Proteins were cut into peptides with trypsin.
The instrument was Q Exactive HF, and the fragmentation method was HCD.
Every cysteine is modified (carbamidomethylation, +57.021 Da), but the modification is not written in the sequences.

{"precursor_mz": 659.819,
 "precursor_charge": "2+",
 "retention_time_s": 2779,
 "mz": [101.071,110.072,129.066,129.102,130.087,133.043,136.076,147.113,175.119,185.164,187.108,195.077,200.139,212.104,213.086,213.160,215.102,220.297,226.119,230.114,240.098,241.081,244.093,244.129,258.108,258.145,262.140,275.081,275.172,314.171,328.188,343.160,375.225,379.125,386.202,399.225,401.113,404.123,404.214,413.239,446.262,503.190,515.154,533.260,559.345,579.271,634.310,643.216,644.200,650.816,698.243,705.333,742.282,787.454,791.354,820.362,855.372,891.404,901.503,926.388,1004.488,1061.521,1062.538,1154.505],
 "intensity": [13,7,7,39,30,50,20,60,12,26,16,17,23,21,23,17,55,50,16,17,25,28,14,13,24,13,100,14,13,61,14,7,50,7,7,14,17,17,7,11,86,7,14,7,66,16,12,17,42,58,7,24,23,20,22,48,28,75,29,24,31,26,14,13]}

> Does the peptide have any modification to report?
No, none to report.

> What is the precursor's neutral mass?
By the relation M = (m/z − 1.00728) × 2, M is 1317.623 Da.

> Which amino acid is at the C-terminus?
Lysine (K).

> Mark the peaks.
| m/z | ion |
|---|---|
| 147.113 | y1 |
| 262.140 | y2 |
| 375.225 | y3 |
| 446.262 | y4 |
| 559.345 | y5 |
| 787.454 | y7 |
| 901.503 | y8 |
| 1061.521 | y9 |
| 258.108 | b2 |
| 129.102 | y1-H2O |
| 130.087 | y1-NH3 |
| 244.129 | y2-H2O |
| 240.098 | b2-H2O |
| 241.081 | b2-NH3 |
| 401.113 | b3-NH3 |
| 515.154 | b4-NH3 |
| 643.216 | b5-H2O |
| 644.200 | b5-NH3 |
| 742.282 | b6-H2O |
| 855.372 | b7-H2O |
| 1154.505 | b10-H2O |
| 101.071 | a1 |
| 230.114 | a2 |
| 650.816 | p-H2O++ |
| 185.164 | int(VL-CO) |
| 213.160 | int(VL) |
| 244.093 | int(NE) |
| 275.081 | int(CN) |
| 343.160 | int(NEV) |
| 404.123 | int(ECN) |
| 413.239 | int(EVLA) |
| 503.190 | int(CNEV) |
| 133.043 | imm C(cam) |

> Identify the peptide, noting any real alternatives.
{"QECNEVLALDK": "firm"}

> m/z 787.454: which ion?
At m/z 787.454: y7, corresponding to the last 7 residues (EVLALDK), charge 1+.